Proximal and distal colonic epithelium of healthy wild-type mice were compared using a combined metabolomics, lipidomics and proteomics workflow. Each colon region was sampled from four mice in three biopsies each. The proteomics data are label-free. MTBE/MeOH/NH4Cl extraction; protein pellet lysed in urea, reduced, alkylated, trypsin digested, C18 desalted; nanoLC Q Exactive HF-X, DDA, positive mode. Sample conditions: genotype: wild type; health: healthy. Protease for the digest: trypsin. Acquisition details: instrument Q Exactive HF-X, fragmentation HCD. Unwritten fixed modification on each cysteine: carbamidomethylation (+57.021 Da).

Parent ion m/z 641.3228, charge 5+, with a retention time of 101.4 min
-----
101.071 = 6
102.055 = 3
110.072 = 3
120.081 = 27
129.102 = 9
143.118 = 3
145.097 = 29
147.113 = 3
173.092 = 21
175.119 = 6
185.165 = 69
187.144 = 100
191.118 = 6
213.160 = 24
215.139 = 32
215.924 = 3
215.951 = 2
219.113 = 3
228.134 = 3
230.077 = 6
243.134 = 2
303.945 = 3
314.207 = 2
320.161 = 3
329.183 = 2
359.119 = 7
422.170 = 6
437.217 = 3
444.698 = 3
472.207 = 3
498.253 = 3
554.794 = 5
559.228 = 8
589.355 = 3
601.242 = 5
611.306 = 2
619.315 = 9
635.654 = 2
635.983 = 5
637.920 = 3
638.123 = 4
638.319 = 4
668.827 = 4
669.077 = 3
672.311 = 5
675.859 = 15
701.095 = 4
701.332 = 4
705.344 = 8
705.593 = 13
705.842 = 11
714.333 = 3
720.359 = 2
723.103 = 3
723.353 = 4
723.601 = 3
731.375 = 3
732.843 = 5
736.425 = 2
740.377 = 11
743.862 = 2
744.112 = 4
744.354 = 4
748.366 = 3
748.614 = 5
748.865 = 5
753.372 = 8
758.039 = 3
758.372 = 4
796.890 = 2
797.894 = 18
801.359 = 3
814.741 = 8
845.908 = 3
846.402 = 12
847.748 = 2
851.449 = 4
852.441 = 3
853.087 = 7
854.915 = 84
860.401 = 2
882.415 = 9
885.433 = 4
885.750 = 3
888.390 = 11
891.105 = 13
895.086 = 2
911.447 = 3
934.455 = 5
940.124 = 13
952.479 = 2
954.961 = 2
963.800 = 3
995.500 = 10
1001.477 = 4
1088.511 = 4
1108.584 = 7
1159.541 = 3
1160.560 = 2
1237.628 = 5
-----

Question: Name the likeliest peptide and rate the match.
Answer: {"VITAFNDGLNHLDSLKGTFASLSELHCDK": 0.99}

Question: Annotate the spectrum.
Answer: immonium E 102.055; immonium H 110.072; immonium F 120.081; y1-H2O 129.102; y1 147.113; a2 185.165; b2 213.160; b3 314.207; TAF internal 320.161; y3 422.170; y7++ 444.698; y4 559.228; p-NH3^5 637.920; p-NH3^5 isotope 638.123; p-NH3^5 2nd isotope 638.319; y5 672.311; y13++ 732.843; b7-NH3 744.354; y20+++ 758.039; y20+++ isotope 758.372; y14++ 796.890; y6 801.359; y22+++ 814.741; y23+++ 853.087; y7 888.390; y24+++ 891.105; y25+++ 940.124; y26+++ 963.800; y8 1001.477; y9 1088.511; y10 1159.541
Probable second peptide in the scan: TLNDELEIIEGMKFDR, 3+, precursor 641.66. Ions: y1 175.119; b2 215.139; b3 329.183; y3 437.217; y6 753.372; y7 882.415; y8 995.500; y9 1108.584; y10 1237.628